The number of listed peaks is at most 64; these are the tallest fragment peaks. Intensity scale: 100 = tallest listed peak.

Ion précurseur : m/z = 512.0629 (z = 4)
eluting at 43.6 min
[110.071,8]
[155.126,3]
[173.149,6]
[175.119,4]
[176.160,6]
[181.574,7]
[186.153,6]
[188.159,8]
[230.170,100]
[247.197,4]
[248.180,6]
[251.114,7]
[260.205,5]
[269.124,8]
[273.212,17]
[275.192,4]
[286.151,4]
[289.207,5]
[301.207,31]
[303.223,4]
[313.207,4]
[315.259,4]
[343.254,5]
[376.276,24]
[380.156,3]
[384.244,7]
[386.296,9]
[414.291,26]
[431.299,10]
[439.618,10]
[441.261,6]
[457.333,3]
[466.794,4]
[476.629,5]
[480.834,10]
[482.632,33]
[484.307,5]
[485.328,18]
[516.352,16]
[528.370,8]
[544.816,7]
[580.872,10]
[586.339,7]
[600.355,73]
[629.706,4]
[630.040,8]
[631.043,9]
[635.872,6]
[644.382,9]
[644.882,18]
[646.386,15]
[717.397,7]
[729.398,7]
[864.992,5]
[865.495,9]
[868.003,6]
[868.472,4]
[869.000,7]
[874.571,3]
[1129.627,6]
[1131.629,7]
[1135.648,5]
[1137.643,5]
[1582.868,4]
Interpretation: (+229.16)-ALADEREAVQK(+229.16)K(+229.16), near certain
Bonds covered: 10 of 11
What each peak is: cleaved tag = 230.17 | b4 = 600.36 | y8^3 = 482.63 | b1 = 301.21 | b2 = 414.29 | y1 = 376.28 | b3 = 485.33 | a1 = 273.21 | y5^2 = 516.35 | y3^2 = 431.30 | y6^2 = 580.87 | y7^3 = 439.62 | y4^2 = 480.83 | a2 = 386.30 | b5 = 729.40 | internal ER = 286.15 | b6-NH3 = 868.47 | a3 = 457.33

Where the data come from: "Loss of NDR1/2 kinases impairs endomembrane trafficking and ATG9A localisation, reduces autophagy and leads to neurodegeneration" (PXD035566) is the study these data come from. Organism(s): Mus musculus. Conditions of this sample: strain: C57BL/6J background; material: hippocampus; time: postnatal day 20; extract: total proteome (phospho-enrichment flow-through), high-pH reversed-phase fraction; tmt mix: 5 control and 5 Ndr1/2 double knockout hippocampi; fraction: high-pH fraction 4. Peptides were generated by digestion with trypsin. Acquired on Orbitrap Eclipse with HCD.